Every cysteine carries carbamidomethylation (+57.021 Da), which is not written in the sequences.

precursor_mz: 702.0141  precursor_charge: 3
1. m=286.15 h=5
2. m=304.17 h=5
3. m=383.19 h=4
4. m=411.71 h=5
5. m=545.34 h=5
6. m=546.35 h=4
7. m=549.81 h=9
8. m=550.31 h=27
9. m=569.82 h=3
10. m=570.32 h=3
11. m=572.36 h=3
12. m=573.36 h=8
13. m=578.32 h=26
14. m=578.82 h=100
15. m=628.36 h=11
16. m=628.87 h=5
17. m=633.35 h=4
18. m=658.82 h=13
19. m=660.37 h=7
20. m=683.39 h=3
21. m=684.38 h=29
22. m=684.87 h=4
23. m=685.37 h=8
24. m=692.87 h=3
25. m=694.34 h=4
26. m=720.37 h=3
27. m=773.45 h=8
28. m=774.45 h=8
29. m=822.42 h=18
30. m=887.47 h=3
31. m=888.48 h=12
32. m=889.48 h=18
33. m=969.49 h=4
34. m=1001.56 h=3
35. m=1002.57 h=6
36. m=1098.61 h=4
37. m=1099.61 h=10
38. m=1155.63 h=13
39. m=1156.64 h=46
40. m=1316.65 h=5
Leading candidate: AMSQVLSAPSYFPGGHEGLR
Confidence in the match: 60%
Also possible: n/a
Observed mass: 2103.020 Da
Fragment annotation:
1. m=286.15 h=5 ?
2. m=304.17 h=5 ?
3. m=383.19 h=4 ?
4. m=411.71 h=5 y8(2+)
5. m=545.34 h=5 ?
6. m=546.35 h=4 ?
7. m=549.81 h=9 ?
8. m=550.31 h=27 ?
9. m=569.82 h=3 ?
10. m=570.32 h=3 ?
11. m=572.36 h=3 ?
12. m=573.36 h=8 ?
13. m=578.32 h=26 ?
14. m=578.82 h=100 ?
15. m=628.36 h=11 ?
16. m=628.87 h=5 ?
17. m=633.35 h=4 ?
18. m=658.82 h=13 y12(2+)
19. m=660.37 h=7 ?
20. m=683.39 h=3 ?
21. m=684.38 h=29 ?
22. m=684.87 h=4 ?
23. m=685.37 h=8 ?
24. m=692.87 h=3 ?
25. m=694.34 h=4 y13(2+)
26. m=720.37 h=3 ?
27. m=773.45 h=8 ?
28. m=774.45 h=8 ?
29. m=822.42 h=18 y8
30. m=887.47 h=3 ?
31. m=888.48 h=12 ?
32. m=889.48 h=18 ?
33. m=969.49 h=4 y9
34. m=1001.56 h=3 ?
35. m=1002.57 h=6 ?
36. m=1098.61 h=4 ?
37. m=1099.61 h=10 ?
38. m=1155.63 h=13 ?
39. m=1156.64 h=46 ?
40. m=1316.65 h=5 y12

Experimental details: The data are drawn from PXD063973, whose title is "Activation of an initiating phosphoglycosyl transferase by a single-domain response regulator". The sample is from Myxococcus xanthus DK 1622. The sample: strain: DK1622 background; material: cells. Digestion of the proteins employed trypsin. Fragmentation: HCD; instrument: Orbitrap Exploris 480.